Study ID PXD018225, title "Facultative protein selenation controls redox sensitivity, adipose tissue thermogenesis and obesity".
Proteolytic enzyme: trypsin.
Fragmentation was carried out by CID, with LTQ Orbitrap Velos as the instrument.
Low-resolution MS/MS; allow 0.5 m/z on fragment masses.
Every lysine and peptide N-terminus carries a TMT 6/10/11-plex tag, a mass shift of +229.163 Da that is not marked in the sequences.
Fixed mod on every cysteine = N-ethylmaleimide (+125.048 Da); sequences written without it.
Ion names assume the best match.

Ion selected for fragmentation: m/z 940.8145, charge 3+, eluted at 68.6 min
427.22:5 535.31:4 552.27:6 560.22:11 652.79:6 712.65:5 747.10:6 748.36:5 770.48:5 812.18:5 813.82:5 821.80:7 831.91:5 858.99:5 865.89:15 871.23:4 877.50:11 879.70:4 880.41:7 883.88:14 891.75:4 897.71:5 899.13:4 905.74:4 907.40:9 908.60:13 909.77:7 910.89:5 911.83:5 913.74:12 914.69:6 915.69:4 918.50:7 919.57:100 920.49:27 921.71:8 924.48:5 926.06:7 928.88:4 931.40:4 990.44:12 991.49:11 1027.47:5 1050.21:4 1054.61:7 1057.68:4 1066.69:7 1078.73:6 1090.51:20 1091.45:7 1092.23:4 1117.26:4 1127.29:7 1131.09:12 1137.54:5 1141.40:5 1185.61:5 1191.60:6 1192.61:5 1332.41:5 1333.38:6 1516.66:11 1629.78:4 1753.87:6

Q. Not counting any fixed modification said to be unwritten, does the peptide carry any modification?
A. Yes, it bears oxidation on M15.

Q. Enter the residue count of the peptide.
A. Peptide length = 22 residues.

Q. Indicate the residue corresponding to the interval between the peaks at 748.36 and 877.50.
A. Taking the difference yields 129.14, in agreement with glutamate (E), residue mass 129.04.

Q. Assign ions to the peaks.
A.
| m/z | ion |
|---|---|
| 552.27 | y4 |
| 907.40 | y7 |
| 1054.61 | y8 |
| 1191.60 | y9 |
| 652.79 | y10^2 |
| 865.89 | y14^2 |
| 748.36 | b5 |
| 877.50 | b6 |
| 1090.51 | b8 |
| 1516.66 | b12 |
| 1629.78 | b13 |
| 883.88 | b14^2 |
| 1078.73 | b17^2 |
| 1185.61 | b19^2 |
| 535.31 | y4-17 |
| 1091.45 | b8 isotope |
| 1192.61 | y9 isotope |

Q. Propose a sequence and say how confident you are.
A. IQGGYENVPTIDIHM(+15.99)NQITFER
Estimated probability: 0.99
Alternatives: none

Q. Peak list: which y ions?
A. y4, y7, y8, y9, y10 and y14.